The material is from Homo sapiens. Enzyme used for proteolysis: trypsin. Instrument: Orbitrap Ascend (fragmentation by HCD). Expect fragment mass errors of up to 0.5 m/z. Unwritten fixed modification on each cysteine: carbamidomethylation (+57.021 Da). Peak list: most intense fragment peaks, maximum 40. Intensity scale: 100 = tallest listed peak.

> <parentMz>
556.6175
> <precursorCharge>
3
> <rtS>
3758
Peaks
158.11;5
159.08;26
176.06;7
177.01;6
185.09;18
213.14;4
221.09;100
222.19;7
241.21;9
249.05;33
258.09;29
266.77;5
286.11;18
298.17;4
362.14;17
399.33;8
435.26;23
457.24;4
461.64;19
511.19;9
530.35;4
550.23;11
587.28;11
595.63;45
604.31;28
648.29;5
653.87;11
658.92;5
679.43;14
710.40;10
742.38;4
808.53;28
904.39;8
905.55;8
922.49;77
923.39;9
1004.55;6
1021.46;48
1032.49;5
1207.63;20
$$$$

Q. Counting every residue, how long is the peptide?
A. It contains 13 residues.

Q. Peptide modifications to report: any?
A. Yes, this peptide carries a heavy SILAC label on R13.

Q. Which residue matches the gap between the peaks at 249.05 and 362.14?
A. A difference of 113.09 is observed; it matches leucine or isoleucine (L/I), residue mass 113.08.

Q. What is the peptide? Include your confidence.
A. TFLVWVNEEDHLR[+10.0083] - 0.99

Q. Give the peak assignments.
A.
y1 +R[+10.0083]	185.09
y2 +L	298.17
y3 +H	435.26
y4 +D	550.23
y5 +E	679.43
y6 +E	808.53
y7 +N	922.49
y7²⁺	461.64
y8 +V	1021.46
y8²⁺	511.19
y9 +W	1207.63
y9²⁺	604.31
y10²⁺ +V	653.87
y11²⁺ +L	710.40
b2 +TF	249.05
b3 +L	362.14
b12²⁺	742.38
y7-H2O	904.39
y8-NH3	1004.55
a2	221.09
y9-H2O²⁺ or y9-NH3²⁺	595.63
immonium W	159.08
y7 iso1	923.39

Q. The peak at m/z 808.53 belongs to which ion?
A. m/z 808.53 is due to y6, that is, the last 6 residues (EEDHLR), charge 1+.